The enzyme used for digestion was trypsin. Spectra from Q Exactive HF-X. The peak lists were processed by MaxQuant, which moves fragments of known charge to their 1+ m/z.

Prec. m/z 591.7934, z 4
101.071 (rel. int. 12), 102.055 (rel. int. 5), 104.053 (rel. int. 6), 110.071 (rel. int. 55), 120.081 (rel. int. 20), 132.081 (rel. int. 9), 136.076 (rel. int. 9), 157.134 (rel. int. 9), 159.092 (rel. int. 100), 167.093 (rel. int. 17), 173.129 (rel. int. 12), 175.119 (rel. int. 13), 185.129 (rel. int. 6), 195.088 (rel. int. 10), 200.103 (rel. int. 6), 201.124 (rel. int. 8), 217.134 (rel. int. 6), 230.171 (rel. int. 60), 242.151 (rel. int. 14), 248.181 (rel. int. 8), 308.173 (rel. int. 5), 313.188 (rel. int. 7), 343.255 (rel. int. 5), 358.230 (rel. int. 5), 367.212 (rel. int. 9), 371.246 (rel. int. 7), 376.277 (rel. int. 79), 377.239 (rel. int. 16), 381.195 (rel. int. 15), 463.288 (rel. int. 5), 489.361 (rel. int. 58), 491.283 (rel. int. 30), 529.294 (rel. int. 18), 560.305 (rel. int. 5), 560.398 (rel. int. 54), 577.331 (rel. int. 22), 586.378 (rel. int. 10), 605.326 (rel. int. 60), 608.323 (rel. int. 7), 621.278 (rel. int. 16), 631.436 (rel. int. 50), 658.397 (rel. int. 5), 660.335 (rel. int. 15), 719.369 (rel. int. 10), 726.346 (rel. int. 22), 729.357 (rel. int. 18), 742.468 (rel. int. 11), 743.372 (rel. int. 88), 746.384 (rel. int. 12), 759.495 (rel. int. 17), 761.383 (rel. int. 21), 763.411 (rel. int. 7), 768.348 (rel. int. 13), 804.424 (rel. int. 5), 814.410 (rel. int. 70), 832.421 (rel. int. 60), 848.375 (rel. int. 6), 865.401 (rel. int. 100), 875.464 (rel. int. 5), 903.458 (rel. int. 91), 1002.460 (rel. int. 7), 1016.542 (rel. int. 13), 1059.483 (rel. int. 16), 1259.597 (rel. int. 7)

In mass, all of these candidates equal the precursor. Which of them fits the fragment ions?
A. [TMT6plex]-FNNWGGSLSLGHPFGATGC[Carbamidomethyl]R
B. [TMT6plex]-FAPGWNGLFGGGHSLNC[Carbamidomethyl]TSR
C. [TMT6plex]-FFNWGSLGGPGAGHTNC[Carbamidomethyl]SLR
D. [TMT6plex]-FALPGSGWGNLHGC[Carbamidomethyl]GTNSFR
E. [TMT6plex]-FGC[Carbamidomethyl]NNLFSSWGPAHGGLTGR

Candidate A.

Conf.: 99%
Peak annotations:
110.071: immonium H
120.081: immonium F
159.092: immonium W
175.119: y1
230.171: tag ion
308.173: int(LGH)
377.239: b1
463.288: a2
491.283: b2
577.331: a3
605.326: b3
621.278: y6
768.348: y7
848.375: y8-NH3
865.401: y8
1002.460: y9
1059.483: y10
1259.597: y12